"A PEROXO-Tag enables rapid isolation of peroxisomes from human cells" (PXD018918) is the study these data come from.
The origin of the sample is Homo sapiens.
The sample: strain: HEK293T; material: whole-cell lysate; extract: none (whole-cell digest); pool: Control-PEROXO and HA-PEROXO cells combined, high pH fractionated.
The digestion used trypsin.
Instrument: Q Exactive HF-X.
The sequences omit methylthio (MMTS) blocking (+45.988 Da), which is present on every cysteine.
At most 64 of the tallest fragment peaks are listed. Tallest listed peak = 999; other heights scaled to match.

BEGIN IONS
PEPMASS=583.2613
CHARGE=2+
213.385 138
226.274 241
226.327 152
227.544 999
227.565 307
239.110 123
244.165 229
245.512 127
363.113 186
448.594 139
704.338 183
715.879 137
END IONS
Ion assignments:
y2 244.165
y7 704.338
b3 363.113
Peptide call: NCVVGSQGMPK
Match probability: 70%